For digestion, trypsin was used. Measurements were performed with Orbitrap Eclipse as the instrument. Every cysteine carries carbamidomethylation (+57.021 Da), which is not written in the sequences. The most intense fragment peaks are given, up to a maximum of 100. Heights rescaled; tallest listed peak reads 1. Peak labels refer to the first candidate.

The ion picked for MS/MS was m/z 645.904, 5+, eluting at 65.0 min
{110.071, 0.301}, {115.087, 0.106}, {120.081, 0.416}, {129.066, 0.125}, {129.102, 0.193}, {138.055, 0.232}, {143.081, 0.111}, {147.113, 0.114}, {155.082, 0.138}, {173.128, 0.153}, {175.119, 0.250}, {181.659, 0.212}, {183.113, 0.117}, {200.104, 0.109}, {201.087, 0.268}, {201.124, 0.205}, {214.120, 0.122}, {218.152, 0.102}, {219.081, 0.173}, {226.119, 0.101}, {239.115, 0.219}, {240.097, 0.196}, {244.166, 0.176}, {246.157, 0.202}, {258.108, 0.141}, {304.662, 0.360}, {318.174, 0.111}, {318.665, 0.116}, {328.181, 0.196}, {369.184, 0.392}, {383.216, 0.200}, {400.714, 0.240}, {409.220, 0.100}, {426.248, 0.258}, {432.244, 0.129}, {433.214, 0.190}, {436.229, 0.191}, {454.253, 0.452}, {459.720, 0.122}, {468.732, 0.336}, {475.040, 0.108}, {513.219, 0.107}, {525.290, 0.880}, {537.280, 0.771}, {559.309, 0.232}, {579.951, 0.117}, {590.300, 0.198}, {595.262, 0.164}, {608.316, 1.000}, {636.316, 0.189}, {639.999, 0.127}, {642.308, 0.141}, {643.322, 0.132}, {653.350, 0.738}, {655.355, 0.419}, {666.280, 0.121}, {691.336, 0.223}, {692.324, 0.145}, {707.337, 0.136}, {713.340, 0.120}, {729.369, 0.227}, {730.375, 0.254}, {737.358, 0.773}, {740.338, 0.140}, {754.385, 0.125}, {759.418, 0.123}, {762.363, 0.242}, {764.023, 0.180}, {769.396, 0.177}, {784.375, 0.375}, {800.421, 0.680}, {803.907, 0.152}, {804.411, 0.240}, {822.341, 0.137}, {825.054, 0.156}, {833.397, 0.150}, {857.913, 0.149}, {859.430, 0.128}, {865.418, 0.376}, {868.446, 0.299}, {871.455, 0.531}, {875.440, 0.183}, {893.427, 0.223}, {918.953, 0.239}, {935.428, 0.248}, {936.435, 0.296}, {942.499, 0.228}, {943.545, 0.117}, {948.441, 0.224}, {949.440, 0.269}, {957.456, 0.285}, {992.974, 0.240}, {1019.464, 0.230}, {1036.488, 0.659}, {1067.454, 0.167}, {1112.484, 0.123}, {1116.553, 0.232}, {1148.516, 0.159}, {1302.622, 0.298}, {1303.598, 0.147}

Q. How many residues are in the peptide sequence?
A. Number of residues: 31.

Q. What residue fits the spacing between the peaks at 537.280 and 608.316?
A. Peak-to-peak difference 71.036; matches alanine (A), residue mass 71.037.

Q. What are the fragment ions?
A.
175.119  y1
246.157  y2
383.216  y3
454.253  y4
525.290  y5
653.350  y6
800.421  y7
400.714  y7^2
871.455  y8
436.229  y8^2
942.499  y9
1116.553  y11
1302.622  y13
784.375  y15^2
857.913  y16^2
893.427  y17^2
957.456  y18^2
992.974  y19^2
1036.488  y20^2
691.336  y20^3
740.338  y21^3
764.023  y22^3
239.115  b2
409.220  b4
537.280  b5
608.316  b6
304.662  b6^2
737.358  b7
369.184  b7^2
865.418  b8
433.214  b8^2
468.732  b9^2
948.441  b28^3
636.316  y6-17
318.665  y6-17^2
707.337  y14-17^2
590.300  b6-18
459.720  b9-18^2
642.308  prec-18^5
115.087  internal AA-28
143.081  internal AA
200.104  internal QA
201.087  internal AE
219.081  internal AM[+15.9949]
240.097  internal EQ-18
258.108  internal EQ
110.071  imm(H)
120.081  imm(F)

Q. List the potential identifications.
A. HTIGQAEQAAM[+15.9949]SAQAFHQGESSAAFQAAHAR (confidence 99%)
Further peaks fit a co-eluting peptide: YHEYGTAIMVNPPGTQR/3 at m/z 645.31, with y6 655.355, y7 769.396, b7 822.341, b8 935.428